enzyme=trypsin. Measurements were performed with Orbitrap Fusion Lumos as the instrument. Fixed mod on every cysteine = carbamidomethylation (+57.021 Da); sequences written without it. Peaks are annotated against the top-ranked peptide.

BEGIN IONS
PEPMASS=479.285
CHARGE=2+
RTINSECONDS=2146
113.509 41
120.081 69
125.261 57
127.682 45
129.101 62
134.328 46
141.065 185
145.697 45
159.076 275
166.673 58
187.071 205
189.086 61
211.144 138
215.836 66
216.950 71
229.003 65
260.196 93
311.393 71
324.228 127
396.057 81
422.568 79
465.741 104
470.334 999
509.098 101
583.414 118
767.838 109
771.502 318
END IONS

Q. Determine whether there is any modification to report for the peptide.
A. Nope.

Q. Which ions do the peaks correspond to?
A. [(260.196, "y2 +IK"), (470.334, "y4 +PL"), (583.414, "y5 +I"), (771.502, "y7 +ST"), (187.071, "b2 +GE"), (129.101, "y1-H2O"), (159.076, "a2"), (189.086, "internal ST"), (211.144, "internal IP"), (324.228, "internal IPL")]

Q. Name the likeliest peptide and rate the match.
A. GESTIPLIK
Probability correct: 99%
Close rivals: none

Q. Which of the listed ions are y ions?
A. y2, y4, y5 and y7.

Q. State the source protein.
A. Transaldolase (GAY51_06155, A0A6A9GXM1), residues 98 to 106 (shared; other genes: 3).

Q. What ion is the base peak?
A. It is y4 at m/z 470.334: the last 4 residues (PLIK), charge 1+.

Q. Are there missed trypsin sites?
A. Zero.